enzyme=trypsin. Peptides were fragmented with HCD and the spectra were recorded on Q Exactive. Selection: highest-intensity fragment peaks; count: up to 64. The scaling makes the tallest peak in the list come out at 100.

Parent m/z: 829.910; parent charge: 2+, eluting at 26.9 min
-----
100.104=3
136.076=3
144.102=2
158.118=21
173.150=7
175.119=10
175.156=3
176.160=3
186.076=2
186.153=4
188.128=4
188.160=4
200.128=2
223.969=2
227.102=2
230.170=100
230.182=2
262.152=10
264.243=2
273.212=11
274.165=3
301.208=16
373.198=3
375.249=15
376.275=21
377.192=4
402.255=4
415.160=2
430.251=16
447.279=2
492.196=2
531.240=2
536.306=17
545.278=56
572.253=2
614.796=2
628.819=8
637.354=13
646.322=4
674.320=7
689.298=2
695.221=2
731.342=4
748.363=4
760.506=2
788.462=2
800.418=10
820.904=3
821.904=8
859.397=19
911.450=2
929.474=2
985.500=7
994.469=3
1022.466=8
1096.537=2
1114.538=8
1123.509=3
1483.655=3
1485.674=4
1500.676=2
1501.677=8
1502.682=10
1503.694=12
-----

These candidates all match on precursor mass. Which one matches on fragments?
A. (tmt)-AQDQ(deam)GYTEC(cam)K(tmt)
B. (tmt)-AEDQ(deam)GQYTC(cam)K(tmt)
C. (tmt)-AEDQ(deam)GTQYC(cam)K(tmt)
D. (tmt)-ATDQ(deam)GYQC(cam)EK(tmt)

B fits best. For the b and y ions, the match counts are 6 for A, 14 for B, 10 for C and 5 for D.

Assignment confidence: almost certain, 99%
Fragment ions: 136.08: imm(Y), 230.17: tag ion, 273.21: a1, 301.21: b1, 376.28: y1, 402.26: a2, 430.25: b2, 536.31: y2, 545.28: b3, 637.35: y3, 646.32: a4, 674.32: b4, 731.34: b5, 800.42: y4, 820.90: p-H2O++, 859.40: b6, 911.45: y5-NH3, 985.50: y6, 994.47: a7, 1022.47: b7, 1096.54: y7-H2O, 1114.54: y7, 1123.51: b8